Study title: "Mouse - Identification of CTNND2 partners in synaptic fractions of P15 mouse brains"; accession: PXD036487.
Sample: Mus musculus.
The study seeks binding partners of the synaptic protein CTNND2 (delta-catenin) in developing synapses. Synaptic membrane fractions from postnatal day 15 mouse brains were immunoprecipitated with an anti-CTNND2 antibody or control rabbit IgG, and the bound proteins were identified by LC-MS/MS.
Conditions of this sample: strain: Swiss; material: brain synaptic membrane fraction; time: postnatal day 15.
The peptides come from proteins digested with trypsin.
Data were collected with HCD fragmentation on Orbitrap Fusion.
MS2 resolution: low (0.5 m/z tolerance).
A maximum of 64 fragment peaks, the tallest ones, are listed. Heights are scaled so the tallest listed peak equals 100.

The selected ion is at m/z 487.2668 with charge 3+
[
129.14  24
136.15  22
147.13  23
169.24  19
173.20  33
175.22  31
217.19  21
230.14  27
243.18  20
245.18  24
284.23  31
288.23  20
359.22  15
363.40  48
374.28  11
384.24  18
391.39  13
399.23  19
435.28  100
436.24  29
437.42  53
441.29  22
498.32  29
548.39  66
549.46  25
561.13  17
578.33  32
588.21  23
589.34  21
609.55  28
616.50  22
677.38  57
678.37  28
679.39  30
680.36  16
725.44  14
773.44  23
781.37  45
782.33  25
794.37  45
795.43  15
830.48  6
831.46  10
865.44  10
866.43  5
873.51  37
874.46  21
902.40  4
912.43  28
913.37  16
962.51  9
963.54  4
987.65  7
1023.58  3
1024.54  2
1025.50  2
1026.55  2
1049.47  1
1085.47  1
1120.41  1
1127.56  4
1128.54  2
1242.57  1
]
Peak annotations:
- y1 +R, 175.22
- y2 +L, 288.23
- y3 +F, 435.28
- y4 +I, 548.39
- y5 +M, 679.39
- y6 +D, 794.37
- y7 +A, 865.44
- y8 +P, 962.51
- y10^2 +RV, 609.55
- b2 +NQ, 243.18
- b3 +R, 399.23
- b4 +V, 498.32
- b7 +PAD, 781.37
- b7^2, 391.39
- b8 +M, 912.43
- b9 +I, 1025.50
- y3 iso1, 436.24
- y4 iso1, 549.46
- y5 iso1, 680.36
- b7 iso1, 782.33
- y6 iso1, 795.43
- y7 iso1, 866.43
- b8 iso1, 913.37
- y8 iso1, 963.54
Proposed sequence: NQRVPADMIFLR - high, 99%
PTMs: none
Elemental formula: C64H106N20O17S
Monoisotopic mass: 1458.7766 Da
Share of listed intensity explained: 46%
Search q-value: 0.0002
Measured neutral mass: 1458.779 Da
Order not shown by the fragments: N1-Q2